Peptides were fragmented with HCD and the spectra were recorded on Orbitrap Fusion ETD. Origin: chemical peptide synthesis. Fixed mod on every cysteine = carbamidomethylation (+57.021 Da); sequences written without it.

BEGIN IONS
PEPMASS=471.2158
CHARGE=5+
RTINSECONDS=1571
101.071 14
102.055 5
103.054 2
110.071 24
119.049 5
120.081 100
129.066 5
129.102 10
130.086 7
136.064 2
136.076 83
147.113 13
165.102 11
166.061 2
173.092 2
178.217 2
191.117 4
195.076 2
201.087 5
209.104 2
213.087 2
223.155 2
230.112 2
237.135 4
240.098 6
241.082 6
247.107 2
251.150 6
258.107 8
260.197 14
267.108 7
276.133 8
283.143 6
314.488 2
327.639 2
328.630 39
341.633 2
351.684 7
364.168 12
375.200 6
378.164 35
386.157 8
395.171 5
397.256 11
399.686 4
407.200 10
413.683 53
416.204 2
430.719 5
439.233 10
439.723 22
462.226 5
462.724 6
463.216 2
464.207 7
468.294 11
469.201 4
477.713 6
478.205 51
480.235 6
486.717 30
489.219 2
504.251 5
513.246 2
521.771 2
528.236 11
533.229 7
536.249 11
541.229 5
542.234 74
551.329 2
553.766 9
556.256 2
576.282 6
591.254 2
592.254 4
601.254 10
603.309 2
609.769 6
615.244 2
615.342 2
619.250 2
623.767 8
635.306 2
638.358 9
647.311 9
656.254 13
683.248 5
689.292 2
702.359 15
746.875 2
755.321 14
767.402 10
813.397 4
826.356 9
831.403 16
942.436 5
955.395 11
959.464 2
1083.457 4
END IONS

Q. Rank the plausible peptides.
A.
- HEHHDVAEQYFQESM[+15.9949]AHLK - firm, 99%

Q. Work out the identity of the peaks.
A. Imm-Q 101.07; Imm-E 102.06; Imm-H 110.07; Imm-F 120.08; y1-18 129.10; y1-17 130.09; Imm-Y 136.08; y1 147.11; int(AE-28) 173.09; int(AE) 201.09; int(AH) 209.10; int(HL-28) 223.16; int(EQ-28) 230.11; int(EQ-18) 240.10; int(HL) 251.15; int(EQ) 258.11; y2 260.20; b2 267.11; int(FQ) 276.13; b5^2+ 328.63; y6^2+ 351.68; b6^2+ 378.16; b3-18 386.16; y3 397.26; y7-18^2+ 407.20; b7^2+ 413.68; y7^2+ 416.20; y4 468.29; b8-18^2+ 469.20; b8^2+ 478.21; y8^2+ 480.24; int(HHDV) 489.22; y9-64^2+ 521.77; b4 541.23; b9^2+ 542.23; y5-64 551.33; y9^2+ 553.77; y10-64^2+ 603.31; b10-17^2+ 615.24; b10^2+ 623.77; y10^2+ 635.31; y6-64 638.36; b5 656.25; y6 702.36; b6 755.32; y7-64 767.40; y7-18 813.40; b7 826.36; y7 831.40; y8-17 942.44; b8 955.40; y8 959.46; b9 1083.46

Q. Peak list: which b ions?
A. b2, b4, b5, b6, b7, b8, b9 and b10.